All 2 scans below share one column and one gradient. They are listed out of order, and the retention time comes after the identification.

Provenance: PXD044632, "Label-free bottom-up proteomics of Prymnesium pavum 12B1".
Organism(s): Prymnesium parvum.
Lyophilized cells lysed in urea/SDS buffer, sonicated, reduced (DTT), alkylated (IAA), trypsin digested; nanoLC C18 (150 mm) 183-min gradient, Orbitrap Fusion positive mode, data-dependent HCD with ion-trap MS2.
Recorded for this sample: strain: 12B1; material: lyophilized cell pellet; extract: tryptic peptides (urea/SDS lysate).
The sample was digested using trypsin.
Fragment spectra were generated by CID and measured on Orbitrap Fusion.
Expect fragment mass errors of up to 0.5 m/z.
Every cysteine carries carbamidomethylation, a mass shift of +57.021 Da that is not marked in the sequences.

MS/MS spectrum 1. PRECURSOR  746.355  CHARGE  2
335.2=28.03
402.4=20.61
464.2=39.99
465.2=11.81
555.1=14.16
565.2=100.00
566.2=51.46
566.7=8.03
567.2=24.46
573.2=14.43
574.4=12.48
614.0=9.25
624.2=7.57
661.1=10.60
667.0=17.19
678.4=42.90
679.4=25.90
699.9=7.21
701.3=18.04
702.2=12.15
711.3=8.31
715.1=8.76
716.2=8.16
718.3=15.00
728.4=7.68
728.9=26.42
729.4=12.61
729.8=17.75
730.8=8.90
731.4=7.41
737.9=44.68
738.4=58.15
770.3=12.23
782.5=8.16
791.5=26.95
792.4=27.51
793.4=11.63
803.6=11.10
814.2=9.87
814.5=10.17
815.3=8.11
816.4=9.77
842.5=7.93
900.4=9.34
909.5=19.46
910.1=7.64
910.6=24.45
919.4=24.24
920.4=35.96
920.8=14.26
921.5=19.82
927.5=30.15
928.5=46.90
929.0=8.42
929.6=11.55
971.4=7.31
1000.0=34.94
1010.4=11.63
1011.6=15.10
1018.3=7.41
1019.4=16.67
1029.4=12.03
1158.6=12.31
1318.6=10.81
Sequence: ASADEVQLLTECR (very high, 99%)
Annotated peaks:
335.2=28.03 y2
402.4=20.61 unknown
464.2=39.99 y3
465.2=11.81 y3 M+1
555.1=14.16 unknown
565.2=100.00 y4
566.2=51.46 unknown
566.7=8.03 unknown
567.2=24.46 unknown
573.2=14.43 b6
574.4=12.48 unknown
614.0=9.25 unknown
624.2=7.57 unknown
661.1=10.60 unknown
667.0=17.19 unknown
678.4=42.90 y5
679.4=25.90 unknown
699.9=7.21 unknown
701.3=18.04 b7
702.2=12.15 unknown
711.3=8.31 unknown
715.1=8.76 unknown
716.2=8.16 unknown
718.3=15.00 unknown
728.4=7.68 unknown
728.9=26.42 unknown
729.4=12.61 unknown
729.8=17.75 unknown
730.8=8.90 unknown
731.4=7.41 unknown
737.9=44.68 unknown
738.4=58.15 unknown
770.3=12.23 unknown
782.5=8.16 unknown
791.5=26.95 y6
792.4=27.51 unknown
793.4=11.63 unknown
803.6=11.10 unknown
814.2=9.87 unknown
814.5=10.17 b8
815.3=8.11 unknown
816.4=9.77 unknown
842.5=7.93 unknown
900.4=9.34 unknown
909.5=19.46 b9-18
910.1=7.64 unknown
910.6=24.45 unknown
919.4=24.24 y7
920.4=35.96 unknown
920.8=14.26 unknown
921.5=19.82 unknown
927.5=30.15 b9
928.5=46.90 unknown
929.0=8.42 unknown
929.6=11.55 unknown
971.4=7.31 unknown
1000.0=34.94 unknown
1010.4=11.63 b10-18
1011.6=15.10 b10-17
1018.3=7.41 unknown
1019.4=16.67 unknown
1029.4=12.03 unknown
1158.6=12.31 unknown
1318.6=10.81 unknown
Eluted at 75.5 min

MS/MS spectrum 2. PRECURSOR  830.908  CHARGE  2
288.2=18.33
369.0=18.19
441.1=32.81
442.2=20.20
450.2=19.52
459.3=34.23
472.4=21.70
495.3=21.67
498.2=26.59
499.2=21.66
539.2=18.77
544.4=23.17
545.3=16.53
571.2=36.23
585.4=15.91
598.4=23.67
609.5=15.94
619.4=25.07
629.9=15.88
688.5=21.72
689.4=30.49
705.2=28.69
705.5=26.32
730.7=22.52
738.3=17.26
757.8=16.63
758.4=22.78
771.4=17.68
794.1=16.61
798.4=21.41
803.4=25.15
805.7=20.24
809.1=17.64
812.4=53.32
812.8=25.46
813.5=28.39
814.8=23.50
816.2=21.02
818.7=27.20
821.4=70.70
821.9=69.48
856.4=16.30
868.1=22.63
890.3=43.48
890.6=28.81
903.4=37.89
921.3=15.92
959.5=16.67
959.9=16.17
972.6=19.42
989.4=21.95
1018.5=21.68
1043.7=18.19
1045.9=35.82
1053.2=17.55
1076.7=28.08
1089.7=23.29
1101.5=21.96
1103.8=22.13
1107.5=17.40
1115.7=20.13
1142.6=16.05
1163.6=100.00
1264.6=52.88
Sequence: PADLTSWSDSEALLR (very high, 99%)
Annotated peaks:
288.2=18.33 y2
369.0=18.19 unknown
441.1=32.81 unknown
442.2=20.20 unknown
450.2=19.52 unknown
459.3=34.23 unknown
472.4=21.70 y4
495.3=21.67 unknown
498.2=26.59 b5
499.2=21.66 unknown
539.2=18.77 unknown
544.4=23.17 unknown
545.3=16.53 unknown
571.2=36.23 unknown
585.4=15.91 b6
598.4=23.67 unknown
609.5=15.94 unknown
619.4=25.07 unknown
629.9=15.88 unknown
688.5=21.72 y6
689.4=30.49 y12(2+)
705.2=28.69 unknown
705.5=26.32 unknown
730.7=22.52 unknown
738.3=17.26 unknown
757.8=16.63 unknown
758.4=22.78 unknown
771.4=17.68 b7
794.1=16.61 unknown
798.4=21.41 unknown
803.4=25.15 y7
805.7=20.24 unknown
809.1=17.64 unknown
812.4=53.32 unknown
812.8=25.46 unknown
813.5=28.39 unknown
814.8=23.50 unknown
816.2=21.02 unknown
818.7=27.20 unknown
821.4=70.70 unknown
821.9=69.48 p-18(2+)
856.4=16.30 unknown
868.1=22.63 unknown
890.3=43.48 y8
890.6=28.81 unknown
903.4=37.89 unknown
921.3=15.92 unknown
959.5=16.67 unknown
959.9=16.17 unknown
972.6=19.42 unknown
989.4=21.95 unknown
1018.5=21.68 unknown
1043.7=18.19 unknown
1045.9=35.82 unknown
1053.2=17.55 unknown
1076.7=28.08 y9
1089.7=23.29 unknown
1101.5=21.96 unknown
1103.8=22.13 unknown
1107.5=17.40 unknown
1115.7=20.13 unknown
1142.6=16.05 unknown
1163.6=100.00 y10
1264.6=52.88 y11
Eluted at 98.6 min